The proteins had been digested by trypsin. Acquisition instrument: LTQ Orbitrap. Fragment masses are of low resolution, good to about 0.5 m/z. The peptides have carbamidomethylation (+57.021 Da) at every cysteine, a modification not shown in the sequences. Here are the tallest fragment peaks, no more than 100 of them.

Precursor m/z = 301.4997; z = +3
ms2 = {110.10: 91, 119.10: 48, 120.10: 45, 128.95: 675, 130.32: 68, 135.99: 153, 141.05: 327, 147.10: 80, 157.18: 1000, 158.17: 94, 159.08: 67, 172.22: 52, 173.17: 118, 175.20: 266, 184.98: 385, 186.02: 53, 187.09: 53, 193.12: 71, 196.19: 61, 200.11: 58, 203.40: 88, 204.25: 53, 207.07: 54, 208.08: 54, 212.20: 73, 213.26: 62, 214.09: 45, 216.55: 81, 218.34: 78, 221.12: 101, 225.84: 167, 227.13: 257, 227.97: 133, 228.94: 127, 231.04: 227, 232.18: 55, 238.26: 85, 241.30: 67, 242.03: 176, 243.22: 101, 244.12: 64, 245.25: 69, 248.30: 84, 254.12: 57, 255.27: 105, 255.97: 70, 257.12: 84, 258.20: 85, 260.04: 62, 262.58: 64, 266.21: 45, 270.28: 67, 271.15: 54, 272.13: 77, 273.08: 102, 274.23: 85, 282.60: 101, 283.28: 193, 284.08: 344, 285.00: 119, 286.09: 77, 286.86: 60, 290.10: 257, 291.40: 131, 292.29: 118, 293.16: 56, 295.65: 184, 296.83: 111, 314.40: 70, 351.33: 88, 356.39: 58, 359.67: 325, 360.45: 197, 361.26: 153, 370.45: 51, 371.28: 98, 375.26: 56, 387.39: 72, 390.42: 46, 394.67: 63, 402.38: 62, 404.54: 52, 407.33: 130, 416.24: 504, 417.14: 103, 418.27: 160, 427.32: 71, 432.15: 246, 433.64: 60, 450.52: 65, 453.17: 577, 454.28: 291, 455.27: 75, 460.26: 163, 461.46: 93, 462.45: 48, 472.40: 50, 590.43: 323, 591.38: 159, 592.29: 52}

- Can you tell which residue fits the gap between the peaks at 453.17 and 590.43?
  They sit 137.26 apart, and that matches histidine (H) (residue mass 137.06).

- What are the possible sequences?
  ALKHYDR
Assignment confidence: very high

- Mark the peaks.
  m/z 175.20: y1
m/z 290.10: y2
m/z 453.17: y3
m/z 590.43: y4
m/z 359.67: y5 2+
m/z 416.24: y6 2+
m/z 184.98: b2
m/z 225.84: b4 2+
m/z 157.18: a2 or b3 2+
m/z 110.10: immonium H
m/z 135.99: immonium Y
m/z 591.38: y4 isotope

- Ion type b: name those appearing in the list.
  b2 and b4.

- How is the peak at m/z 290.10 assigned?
  m/z 290.10 represents y2, namely the last 2 residues (DR), charge 1+.

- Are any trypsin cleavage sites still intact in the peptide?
  After K3; 1 in total.